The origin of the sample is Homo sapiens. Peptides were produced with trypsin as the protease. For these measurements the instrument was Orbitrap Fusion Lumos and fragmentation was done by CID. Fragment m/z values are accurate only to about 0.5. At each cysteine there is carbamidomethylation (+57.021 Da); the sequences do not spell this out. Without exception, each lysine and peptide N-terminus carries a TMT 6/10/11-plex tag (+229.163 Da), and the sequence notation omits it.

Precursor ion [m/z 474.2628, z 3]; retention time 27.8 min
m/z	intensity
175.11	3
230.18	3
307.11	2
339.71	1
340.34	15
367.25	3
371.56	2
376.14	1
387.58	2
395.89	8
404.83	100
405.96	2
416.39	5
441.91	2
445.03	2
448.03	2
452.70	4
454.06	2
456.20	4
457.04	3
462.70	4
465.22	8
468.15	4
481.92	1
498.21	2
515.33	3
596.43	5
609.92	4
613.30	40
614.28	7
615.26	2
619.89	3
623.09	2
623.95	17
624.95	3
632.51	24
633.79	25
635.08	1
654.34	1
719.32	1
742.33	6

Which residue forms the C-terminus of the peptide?
The residue is arginine (R).

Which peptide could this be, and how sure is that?
* HMDEFKR | fairly high

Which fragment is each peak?
- 175.11: y(1)
- 307.11: b(3)^2+
- 340.34: y(3)^2+
- 367.25: b(1)
- 395.89: y(4)-H2O^2+
- 404.83: y(4)^2+
- 515.33: y(2)-NH3
- 613.30: b(3)
- 614.28: b(3) isotope
- 623.95: b(6)^2+
- 742.33: b(4)

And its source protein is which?
Laminin subunit gamma-2 (LAMC2, Q13753), residues 888 to 894.

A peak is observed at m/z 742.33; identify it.
m/z: 742.33 | Ion: b(4) | Description: the first 4 residues (HMDE), charge 1+

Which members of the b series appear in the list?
b1, b3, b4 and b6.